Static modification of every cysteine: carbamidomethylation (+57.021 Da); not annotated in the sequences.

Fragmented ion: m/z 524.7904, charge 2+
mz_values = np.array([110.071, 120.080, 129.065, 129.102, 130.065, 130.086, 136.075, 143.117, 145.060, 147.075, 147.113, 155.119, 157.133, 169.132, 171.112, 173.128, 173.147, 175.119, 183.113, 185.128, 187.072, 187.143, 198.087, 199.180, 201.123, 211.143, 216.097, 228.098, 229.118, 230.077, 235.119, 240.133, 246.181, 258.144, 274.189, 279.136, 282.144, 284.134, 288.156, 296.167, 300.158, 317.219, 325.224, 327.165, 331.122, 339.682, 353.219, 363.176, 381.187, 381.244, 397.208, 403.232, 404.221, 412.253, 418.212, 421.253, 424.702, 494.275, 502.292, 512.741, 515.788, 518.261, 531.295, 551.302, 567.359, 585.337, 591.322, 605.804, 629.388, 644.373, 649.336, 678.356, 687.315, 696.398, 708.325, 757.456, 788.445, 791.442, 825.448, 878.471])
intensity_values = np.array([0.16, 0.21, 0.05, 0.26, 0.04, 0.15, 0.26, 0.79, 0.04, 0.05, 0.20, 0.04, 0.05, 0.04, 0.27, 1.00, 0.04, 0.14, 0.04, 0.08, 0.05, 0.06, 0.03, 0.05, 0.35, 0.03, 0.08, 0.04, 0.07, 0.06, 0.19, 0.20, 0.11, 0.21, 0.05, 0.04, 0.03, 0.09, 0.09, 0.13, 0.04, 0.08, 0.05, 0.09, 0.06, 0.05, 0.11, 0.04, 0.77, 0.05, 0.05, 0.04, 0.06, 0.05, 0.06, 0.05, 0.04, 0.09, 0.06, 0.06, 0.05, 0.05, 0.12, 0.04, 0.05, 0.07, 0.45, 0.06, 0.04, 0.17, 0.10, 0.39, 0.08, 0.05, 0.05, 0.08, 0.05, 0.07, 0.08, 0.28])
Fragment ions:
147.075  y(1)
284.134  y(2)
381.187  y(3)
494.275  y(4)
591.322  y(5)
296.167  y(5)++
678.356  y(6)
339.682  y(6)++
791.442  y(7)
878.471  y(8)
171.112  b(2)
258.144  b(3)
129.065  y(1)-H2O
363.176  y(3)-H2O
240.133  b(3)-H2O
353.219  b(4)-H2O
143.117  a(2)
515.788  prec-H2O++
173.128  int(IS-CO)
183.113  int(IS-H2O)
201.123  int(IS)
211.143  int(PL)
235.119  int(PH)
288.156  int(SLS)
110.071  H immonium
Suggested sequence: GISLSPLPHQ
Chance of being right: 0.99
Close rivals: none in contention
Chemical formula: C47H77N13O14 | Theoretical neutral mass: 1047.5713 Da | Error: -4.8 ppm | Bonds covered: 8 of 9 | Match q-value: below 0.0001 | Observed mass: 1047.566 Da

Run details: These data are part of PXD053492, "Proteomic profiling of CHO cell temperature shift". The biological source of the sample is Cricetulus griseus. The sample: strain: CHO-K1 (monoclonal antibody producing); material: cells; medium: SFM-II; treatment: temperature shift to 31 °C. Enzyme: trypsin. The instrument in this experiment was Orbitrap Eclipse; ions were fragmented by HCD.